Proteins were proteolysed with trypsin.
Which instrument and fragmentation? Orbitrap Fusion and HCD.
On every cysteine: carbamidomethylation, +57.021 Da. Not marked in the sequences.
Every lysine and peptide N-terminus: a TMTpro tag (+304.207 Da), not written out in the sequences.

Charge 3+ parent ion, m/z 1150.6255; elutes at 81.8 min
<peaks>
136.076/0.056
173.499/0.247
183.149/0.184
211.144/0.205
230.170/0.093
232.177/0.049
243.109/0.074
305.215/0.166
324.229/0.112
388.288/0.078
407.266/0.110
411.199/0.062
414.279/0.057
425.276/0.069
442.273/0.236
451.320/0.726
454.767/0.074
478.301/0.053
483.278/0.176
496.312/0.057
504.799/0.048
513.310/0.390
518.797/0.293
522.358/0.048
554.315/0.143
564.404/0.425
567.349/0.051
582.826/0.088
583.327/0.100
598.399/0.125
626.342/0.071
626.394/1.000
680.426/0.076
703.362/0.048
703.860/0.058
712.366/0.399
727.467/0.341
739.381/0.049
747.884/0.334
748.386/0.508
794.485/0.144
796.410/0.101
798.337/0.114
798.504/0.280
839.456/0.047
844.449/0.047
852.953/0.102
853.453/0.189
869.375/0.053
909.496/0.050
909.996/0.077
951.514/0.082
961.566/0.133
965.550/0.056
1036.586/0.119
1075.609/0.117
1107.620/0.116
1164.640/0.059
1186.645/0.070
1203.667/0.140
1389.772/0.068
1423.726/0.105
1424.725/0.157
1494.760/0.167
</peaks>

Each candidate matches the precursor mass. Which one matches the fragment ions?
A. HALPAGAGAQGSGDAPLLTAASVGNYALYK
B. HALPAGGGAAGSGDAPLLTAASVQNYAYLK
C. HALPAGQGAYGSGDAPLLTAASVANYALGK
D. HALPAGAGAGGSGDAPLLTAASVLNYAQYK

B, that is, HALPAGGGAAGSGDAPLLTAASVQNYAYLK. b and y ions that find a matching peak: 12 for A, 29 for B, 9 for C and 19 for D.

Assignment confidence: secure
Peaks accounted for: immonium Y 136.076, internal LP-CO 183.149, internal LP 211.144, internal QN 243.109, whole tag 305.215, internal PLL 324.229, internal PAGGGA 411.199, a1 414.279, internal PLLT 425.276, b1 442.273, y1 451.320, b7 2+ 454.767, b8 2+ 483.278, internal PLLTA 496.312, b2 513.310, b9 2+ 518.797, b10 2+ 554.315, y2 564.404, internal PLLTAA 567.349, b11 2+ 582.826, b11 2+ M+1 583.327, a3 598.399, b12 2+ 626.342, b3 626.394, b14-H2O 2+ 703.362, b14-H2O 2+ M+1 703.860, b14 2+ 712.366, y3 727.467, b15 2+ 747.884, b15 2+ M+1 748.386, b5 794.485, b16 2+ 796.410, y4 798.504, b17 2+ 852.953, b17 2+ M+1 853.453, b18 2+ 909.496, b18 2+ M+1 909.996, y5 961.566, b8 965.550, b9 1036.586, y6 1075.609, b10 1107.620, b11 1164.640, y7-NH3 1186.645, y7 1203.667, y9 1389.772, b14 1423.726, b14 M+1 1424.725, b15 1494.760